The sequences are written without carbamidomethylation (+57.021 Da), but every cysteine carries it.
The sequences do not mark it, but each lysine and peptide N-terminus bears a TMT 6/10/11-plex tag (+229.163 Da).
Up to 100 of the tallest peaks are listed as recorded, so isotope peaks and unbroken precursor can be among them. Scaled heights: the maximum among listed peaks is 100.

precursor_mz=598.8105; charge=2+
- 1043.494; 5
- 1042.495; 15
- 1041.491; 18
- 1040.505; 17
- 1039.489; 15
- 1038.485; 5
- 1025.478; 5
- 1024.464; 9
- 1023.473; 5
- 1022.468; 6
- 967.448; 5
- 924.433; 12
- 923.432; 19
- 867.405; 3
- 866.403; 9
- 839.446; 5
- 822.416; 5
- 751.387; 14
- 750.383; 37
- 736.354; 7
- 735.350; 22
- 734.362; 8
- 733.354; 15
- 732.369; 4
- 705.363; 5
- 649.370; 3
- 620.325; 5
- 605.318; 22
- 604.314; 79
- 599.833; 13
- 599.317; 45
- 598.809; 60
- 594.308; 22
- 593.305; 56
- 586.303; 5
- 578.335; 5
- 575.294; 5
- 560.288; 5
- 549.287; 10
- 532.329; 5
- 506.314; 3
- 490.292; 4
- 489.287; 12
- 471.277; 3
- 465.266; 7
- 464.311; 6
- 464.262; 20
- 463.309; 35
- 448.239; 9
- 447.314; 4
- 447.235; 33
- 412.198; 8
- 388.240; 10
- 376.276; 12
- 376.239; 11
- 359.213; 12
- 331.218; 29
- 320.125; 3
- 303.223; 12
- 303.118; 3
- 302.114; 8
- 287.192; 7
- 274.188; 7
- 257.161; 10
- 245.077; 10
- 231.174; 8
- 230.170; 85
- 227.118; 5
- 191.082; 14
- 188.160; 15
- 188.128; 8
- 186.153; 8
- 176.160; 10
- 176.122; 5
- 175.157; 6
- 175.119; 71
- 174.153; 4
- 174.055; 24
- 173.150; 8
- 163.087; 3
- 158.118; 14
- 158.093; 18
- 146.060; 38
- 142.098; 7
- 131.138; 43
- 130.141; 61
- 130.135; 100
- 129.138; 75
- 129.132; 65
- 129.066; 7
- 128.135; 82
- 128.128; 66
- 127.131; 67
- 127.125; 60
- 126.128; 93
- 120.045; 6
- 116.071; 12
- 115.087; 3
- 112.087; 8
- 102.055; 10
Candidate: TGTDEW(+3.99)VR [probable]
Modifications: oxidation to kynurenine on W6 | Chemical formula: C48[13C]4H82N13[15N]O18 | Mass error: +2.4 ppm | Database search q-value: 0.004 | From protein: Titin (Ttn, A2ASS6) | Location: 15814-15821 | Species: Mus musculus | Order not shown by the fragments: none
Marked peaks:
imm E: 102.055
imm R-NH3: 112.087
tag reporter: 126.128
tag reporter: 127.125
tag reporter: 127.131
tag reporter: 128.128
tag reporter: 128.135
tag reporter: 129.132
tag reporter: 129.138
tag reporter: 130.135
tag reporter: 130.141
tag reporter: 131.138
y1-NH3: 158.093
y1: 175.119
y1 isotope: 176.122
cleaved tag: 230.170
cleaved tag isotope: 231.174
y2-NH3: 257.161
y2: 274.188
a1: 303.223
b1: 331.218
b2: 388.240
y3-NH3: 447.235
y3-NH3 isotope: 448.239
y3: 464.262
y3 isotope: 465.266
b3-H2O: 471.277
b3: 489.287
b3 isotope: 490.292
y4-H2O: 575.294
b4-H2O: 586.303
y4: 593.305
y4 isotope: 594.308
parent^2: 598.809
b4: 604.314
b4 isotope: 605.318
a5: 705.363
b5: 733.354
b5 isotope: 734.362
y7: 866.403
y7 isotope: 867.405
b6: 923.432
b6 isotope: 924.433

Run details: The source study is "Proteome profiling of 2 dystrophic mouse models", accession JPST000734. Species of origin: Mus musculus. The sample: strain: C57BL/6 background; material: tibialis anterior muscle; health: mixed: healthy and Duchenne muscular dystrophy models; time: 80 weeks of age; multiplexed genotypes: wild type, mdx, mdx52 (3 mice each); fraction: IEF fraction 36. Enzyme used for proteolysis: trypsin. Acquired on Q Exactive with HCD.